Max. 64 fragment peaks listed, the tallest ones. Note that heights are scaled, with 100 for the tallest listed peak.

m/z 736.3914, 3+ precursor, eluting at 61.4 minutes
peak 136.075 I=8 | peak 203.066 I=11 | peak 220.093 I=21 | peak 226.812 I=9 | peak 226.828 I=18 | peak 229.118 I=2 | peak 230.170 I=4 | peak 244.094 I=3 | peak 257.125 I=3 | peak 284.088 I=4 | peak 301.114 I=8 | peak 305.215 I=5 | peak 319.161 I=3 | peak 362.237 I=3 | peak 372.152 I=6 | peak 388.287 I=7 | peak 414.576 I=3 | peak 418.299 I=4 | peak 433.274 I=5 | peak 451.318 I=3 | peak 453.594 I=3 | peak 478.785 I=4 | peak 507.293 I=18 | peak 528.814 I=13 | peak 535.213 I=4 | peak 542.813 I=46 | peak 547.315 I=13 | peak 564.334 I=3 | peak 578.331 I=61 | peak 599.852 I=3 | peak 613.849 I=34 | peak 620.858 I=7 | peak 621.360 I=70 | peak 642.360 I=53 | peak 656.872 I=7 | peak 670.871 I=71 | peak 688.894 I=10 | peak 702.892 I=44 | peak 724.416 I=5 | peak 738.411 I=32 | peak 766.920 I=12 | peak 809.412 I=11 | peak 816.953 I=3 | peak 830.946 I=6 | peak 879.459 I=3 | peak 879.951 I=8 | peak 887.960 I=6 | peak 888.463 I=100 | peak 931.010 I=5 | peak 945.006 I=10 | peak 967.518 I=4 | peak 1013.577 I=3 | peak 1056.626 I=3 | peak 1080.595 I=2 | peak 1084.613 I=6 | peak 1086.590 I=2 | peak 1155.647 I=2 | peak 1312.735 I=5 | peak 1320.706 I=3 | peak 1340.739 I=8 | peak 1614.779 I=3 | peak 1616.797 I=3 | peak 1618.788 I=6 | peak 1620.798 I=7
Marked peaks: {"220.093": "y2 +SN", "319.161": "y3 +V", "362.237": "b1 +[TMTpro]-G", "433.274": "b2 +A", "547.315": "b3 +N", "809.412": "b5 +FD", "621.360": "b6^2 +K[TMTpro]", "702.892": "b7^2 +Y", "738.411": "b8^2 +A", "766.920": "b9^2 +G", "830.946": "b10^2 +Q", "888.463": "b11^2 +D", "945.006": "b12^2 +I", "203.066": "y2-NH3", "879.459": "b11-H2O^2", "879.951": "b11-NH3^2", "229.118": "DI internal", "244.094": "QD internal", "257.125": "AGQ internal", "301.114": "GQD internal", "372.152": "AGQD internal", "136.075": "Y immonium", "305.215": "intact tag"}
Peptide call: [TMTpro]-GANFDK[TMTpro]YAGQDIVSN
Reliability: confident, 99%
Mods: a TMTpro tag on the N-terminus and a TMTpro tag on K6
Elemental formula: C85[13C]14H153N21[15N]4O31
Calculated mass: 2206.1515 Da
Matched intensity: 45%
Cleavage: one end was not made by the enzyme

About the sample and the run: Digestion was done with trypsin. Data acquired on Orbitrap Fusion Lumos.